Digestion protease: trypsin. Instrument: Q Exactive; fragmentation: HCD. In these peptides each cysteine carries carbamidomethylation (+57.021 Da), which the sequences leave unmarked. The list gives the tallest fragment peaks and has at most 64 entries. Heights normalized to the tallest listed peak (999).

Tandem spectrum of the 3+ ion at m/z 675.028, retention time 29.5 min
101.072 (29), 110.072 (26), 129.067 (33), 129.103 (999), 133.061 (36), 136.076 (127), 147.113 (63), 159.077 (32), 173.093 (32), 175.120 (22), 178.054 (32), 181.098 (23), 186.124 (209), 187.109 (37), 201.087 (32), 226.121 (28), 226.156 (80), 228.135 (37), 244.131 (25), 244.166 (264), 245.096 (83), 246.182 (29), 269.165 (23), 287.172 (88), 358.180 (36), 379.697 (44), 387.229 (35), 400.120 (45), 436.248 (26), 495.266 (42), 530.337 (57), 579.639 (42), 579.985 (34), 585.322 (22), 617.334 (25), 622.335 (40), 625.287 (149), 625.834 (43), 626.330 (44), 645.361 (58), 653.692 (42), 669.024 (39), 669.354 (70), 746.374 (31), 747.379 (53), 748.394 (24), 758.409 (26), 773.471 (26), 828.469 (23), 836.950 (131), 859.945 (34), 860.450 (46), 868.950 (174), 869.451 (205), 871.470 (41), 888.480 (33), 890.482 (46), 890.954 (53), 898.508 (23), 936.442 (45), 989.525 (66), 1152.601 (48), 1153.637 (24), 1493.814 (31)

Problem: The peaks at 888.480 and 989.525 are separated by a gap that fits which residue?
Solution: The observed gap, 101.045, agrees with the residue mass of threonine (T), 101.048.

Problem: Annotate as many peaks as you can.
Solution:
m/z 147.113: y1
m/z 244.166: y2
m/z 530.337: y5
m/z 645.361: y6
m/z 387.229: y7^2
m/z 888.480: y8
m/z 989.525: y9
m/z 495.266: y9^2
m/z 1152.601: y10
m/z 868.950: y15^2
m/z 579.639: y15^3
m/z 622.335: y16^3
m/z 159.077: b2
m/z 287.172: b3
m/z 379.697: b7^2
m/z 871.470: b8
m/z 436.248: b8^2
m/z 747.379: b13^2
m/z 129.103: y1-H2O
m/z 226.156: y2-H2O
m/z 836.950: y15-CH4SO^2
m/z 859.945: y15-H2O^2
m/z 860.450: y15-NH3^2
m/z 269.165: b3-H2O
m/z 626.330: b6-H2O
m/z 653.692: prec-CH4SO^3
m/z 669.024: prec-H2O^3
m/z 669.354: prec-NH3^3
m/z 358.180: int. PM[Oxidation]I
m/z 136.076: immonium Y
m/z 869.451: y15^2+i

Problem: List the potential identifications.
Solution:
- TGKPM[Oxidation]INLYTDKDTGKPK (very strong)